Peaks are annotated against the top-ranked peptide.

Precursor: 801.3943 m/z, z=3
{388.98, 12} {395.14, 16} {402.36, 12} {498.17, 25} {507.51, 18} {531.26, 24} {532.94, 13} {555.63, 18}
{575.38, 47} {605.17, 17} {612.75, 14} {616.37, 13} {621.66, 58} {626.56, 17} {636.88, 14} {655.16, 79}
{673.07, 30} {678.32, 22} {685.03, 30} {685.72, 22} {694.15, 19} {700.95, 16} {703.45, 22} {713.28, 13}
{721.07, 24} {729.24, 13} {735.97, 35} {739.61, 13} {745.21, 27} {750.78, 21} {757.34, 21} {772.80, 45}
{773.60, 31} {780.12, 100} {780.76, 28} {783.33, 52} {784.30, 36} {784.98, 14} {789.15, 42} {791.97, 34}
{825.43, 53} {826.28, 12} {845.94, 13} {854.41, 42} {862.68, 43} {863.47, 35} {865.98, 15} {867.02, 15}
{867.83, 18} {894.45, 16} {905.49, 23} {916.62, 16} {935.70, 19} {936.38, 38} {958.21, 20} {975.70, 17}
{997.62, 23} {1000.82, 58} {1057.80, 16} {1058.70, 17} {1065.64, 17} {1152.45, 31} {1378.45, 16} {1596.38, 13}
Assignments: y3 +NIR 402.36, y4 +E 531.26, y5 +F 678.32, y6 +F 825.43, y8 +TA 997.62, y12²⁺ 750.78, b6 616.37, b12²⁺ 621.66, b13²⁺ +Y 703.45, b15²⁺ +TA 789.15, b16²⁺ +F 862.68, b17²⁺ +F 936.38, b18²⁺ +E 1000.82, b19²⁺ +N 1057.80, b5-NH3 498.17, b12-H2O²⁺ 612.75, y6 M+1 826.28
Best match: KTPSTTATNPNEYTAFFENIR
Assignment confidence: 0.99
Formula: C106H160N28O36
Theoretical neutral mass: 2401.1550 Da
Protein match: DegV family protein with EDD domain (C8U37_103182, A0A2T5IPP2)
Measured neutral mass: 2401.161 Da
Residues whose order the peaks leave open: K1-T6, A7-N9, P10-E12, T14-A15, I20-R21

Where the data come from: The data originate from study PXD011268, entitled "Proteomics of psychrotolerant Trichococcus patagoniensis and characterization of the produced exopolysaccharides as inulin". The material is from Trichococcus patagoniensis. The sample: strain: DSM 18806T; material: cells; treatment: growth at 0 °C; extract: French press lysate, in-gel tryptic digest; fraction: gel slice c. Protease: trypsin. The measurements used LTQ Orbitrap as the mass spectrometer and CID for fragmentation. Fragment tolerance: 0.5 m/z.